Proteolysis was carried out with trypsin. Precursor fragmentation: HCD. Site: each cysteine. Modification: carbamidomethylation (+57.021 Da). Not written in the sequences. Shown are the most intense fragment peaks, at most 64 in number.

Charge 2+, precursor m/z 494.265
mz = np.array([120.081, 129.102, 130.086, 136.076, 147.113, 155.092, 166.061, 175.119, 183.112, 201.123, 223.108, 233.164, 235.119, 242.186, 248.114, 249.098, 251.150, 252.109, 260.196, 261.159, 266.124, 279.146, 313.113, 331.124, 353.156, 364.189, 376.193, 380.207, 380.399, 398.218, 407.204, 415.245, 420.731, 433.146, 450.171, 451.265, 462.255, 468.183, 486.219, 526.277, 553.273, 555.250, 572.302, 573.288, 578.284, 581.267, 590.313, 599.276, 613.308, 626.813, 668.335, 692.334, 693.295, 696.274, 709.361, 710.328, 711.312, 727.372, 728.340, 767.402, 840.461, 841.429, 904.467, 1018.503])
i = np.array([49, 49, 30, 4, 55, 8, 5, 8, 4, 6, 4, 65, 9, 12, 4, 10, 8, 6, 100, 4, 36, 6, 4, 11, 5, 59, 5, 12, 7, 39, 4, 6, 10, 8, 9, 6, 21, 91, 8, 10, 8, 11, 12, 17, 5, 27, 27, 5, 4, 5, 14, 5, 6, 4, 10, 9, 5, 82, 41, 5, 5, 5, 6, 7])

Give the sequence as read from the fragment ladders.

The precursor sits at m/z 494.265 with charge 2+, so the neutral mass is 986.515 Da.

Here is the y series, read from the C-terminus and starting from water plus a proton (19.018):
y1 147.113: +128.095 = K
y2 260.196: +113.083 = L/I
y4 462.255: +202.059 = maybe A + M, or D + S; order not shown
y5 590.313: +128.058 = Q
y6 727.372: +137.059 = H
y7 840.461: +113.089 = L/I
End of the y ladder to MH+: 147.06 = F

Series: b; read from: N-terminus; start: a proton (1.007):
b2 261.159: +260.152 = maybe F + L/I; order not shown
b3 398.218: +137.059 = H
b4 526.277: +128.059 = Q
b5 613.308: +87.031 = S
b6 728.340: +115.032 = D
From the last b ion up to MH+ less water: 241.17 = maybe K + L/I; order not shown

Peptide match FIHQSDLK; calc. mass 986.519 Da. The steps do not tell L from I, so the letters chosen there are not shown by the ladders.

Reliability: 99%
Annotated peaks: 120.081 F immonium, 129.102 y1-H2O+, 130.086 y1-NH3+, 147.113 y1+, 233.164 a2+, 242.186 y2-H2O+, 251.150 internal-IH, 260.196 y2+, 261.159 b2+, 266.124 internal-HQ, 313.113 internal-QSD-H2O, 331.124 internal-QSD, 353.156 internal-HQS, 364.189 y6++, 380.207 b3-H2O+, 398.218 b3+, 420.731 y7++, 462.255 y4+, 468.183 internal-HQSD, 526.277 b4+, 572.302 y5-H2O+, 573.288 y5-NH3+, 590.313 y5+, 613.308 b5+, 709.361 y6-H2O+, 710.328 b6-H2O+, 711.312 b6-NH3+, 727.372 y6+, 728.340 b6+, 840.461 y7+